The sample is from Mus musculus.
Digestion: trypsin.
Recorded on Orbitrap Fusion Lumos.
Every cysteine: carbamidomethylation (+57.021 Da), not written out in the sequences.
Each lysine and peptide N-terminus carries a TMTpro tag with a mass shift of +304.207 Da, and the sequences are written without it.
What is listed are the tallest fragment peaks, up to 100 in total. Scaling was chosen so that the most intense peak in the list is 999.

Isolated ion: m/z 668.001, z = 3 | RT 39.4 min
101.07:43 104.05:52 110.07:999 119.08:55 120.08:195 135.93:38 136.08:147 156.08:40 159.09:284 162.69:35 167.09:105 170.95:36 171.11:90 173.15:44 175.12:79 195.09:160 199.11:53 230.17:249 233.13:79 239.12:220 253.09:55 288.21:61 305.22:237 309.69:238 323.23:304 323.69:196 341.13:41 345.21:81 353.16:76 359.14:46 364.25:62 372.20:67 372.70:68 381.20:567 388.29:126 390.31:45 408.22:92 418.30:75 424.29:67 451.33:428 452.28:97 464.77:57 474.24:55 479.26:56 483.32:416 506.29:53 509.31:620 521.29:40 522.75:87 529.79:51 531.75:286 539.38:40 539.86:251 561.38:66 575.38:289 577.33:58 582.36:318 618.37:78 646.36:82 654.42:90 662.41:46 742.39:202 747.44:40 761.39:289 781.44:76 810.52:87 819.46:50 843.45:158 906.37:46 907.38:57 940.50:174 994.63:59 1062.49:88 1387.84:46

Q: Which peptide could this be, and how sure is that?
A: {"FGHDWDPTCMK": "very strong"}

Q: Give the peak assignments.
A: 104.05 -> immonium M, 110.07 -> immonium H, 120.08 -> immonium F, 159.09 -> immonium W, 167.09 -> internal GH-CO, 171.11 -> internal PT-CO, 195.09 -> internal GH, 199.11 -> internal PT, 253.09 -> internal HD, 305.22 -> tag ion, 323.69 -> b3 2+, 341.13 -> internal PTC-H2O, 359.14 -> internal PTC, 372.20 -> b4-H2O 2+, 381.20 -> b4 2+, 424.29 -> a1, 451.33 -> y1, 452.28 -> b1, 474.24 -> b5 2+, 509.31 -> b2, 522.75 -> b6-H2O 2+, 531.75 -> b6 2+, 582.36 -> y2, 618.37 -> a3, 646.36 -> b3, 742.39 -> y3, 761.39 -> b4, 843.45 -> y4, 940.50 -> y5, 1062.49 -> b6

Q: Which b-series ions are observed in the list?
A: b1, b2, b3, b4, b5 and b6.

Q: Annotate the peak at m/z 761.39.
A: That peak, m/z 761.39, is b4: the first 4 residues (FGHD), charge 1+.